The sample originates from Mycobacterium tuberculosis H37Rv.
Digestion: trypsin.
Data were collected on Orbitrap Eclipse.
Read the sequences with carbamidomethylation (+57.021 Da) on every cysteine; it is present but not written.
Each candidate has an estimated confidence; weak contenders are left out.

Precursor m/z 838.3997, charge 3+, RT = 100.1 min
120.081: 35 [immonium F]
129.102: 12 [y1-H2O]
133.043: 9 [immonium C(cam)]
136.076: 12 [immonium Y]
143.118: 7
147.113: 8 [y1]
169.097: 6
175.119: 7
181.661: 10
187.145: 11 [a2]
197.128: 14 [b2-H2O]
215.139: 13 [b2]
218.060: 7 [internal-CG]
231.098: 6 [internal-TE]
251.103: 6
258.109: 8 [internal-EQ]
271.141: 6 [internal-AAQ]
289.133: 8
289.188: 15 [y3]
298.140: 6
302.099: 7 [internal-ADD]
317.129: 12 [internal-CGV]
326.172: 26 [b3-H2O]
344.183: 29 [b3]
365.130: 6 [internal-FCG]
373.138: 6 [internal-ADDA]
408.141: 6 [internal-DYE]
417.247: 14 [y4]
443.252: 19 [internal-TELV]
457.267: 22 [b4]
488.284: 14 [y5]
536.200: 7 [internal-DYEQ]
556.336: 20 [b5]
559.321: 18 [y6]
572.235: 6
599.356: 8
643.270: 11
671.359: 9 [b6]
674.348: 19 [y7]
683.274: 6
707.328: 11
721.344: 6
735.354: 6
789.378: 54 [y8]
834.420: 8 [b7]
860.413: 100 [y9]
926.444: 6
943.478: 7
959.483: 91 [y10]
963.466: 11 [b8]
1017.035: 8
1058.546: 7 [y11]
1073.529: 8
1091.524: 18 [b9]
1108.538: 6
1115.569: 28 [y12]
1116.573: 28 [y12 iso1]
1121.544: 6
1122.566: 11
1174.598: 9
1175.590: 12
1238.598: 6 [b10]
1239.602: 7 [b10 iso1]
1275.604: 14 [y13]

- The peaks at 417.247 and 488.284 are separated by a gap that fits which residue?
  The gap amounts to 71.037; the matching residue is alanine (A) at residue mass 71.037.

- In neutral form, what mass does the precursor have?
  2512.177 Da, where the mass equals 3 times (m/z − 1.00728).

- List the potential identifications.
  ITELVDYEQFCGVVADDAAQAAK, probability 99%